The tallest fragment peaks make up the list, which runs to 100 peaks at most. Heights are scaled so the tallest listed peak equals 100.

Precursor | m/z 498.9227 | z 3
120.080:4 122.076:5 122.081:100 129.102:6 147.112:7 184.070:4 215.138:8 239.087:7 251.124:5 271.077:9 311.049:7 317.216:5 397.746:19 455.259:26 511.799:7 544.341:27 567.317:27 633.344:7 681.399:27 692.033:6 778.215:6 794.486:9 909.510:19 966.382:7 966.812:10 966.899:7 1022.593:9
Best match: NDDQLDLHNLGIK
Confidence: confident
Formula: C63H103N19O23
Monoisotopic mass: 1493.7474 Da
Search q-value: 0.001
Observed mass: 1493.746 Da
Order taken from the database: N1-D2, D3-Q4, N9-L10, G11-I12
Assigned peaks: y1-H2O = 129.102; y1 = 147.112; y3 = 317.216; y7++ = 397.746; y8++ = 455.259; y9++ = 511.799; y5 = 544.341; y10-NH3++ = 567.317; y11++ = 633.344; y6 = 681.399; y7 = 794.486; y8 = 909.510; y9 = 1022.593

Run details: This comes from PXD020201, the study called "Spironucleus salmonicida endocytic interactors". The sample comes from Spironucleus salmonicida. Experimental condition: extract: native anti-HA co-immunoprecipitation eluate. Digestion was done with trypsin. MS instrument: Orbitrap Fusion Lumos.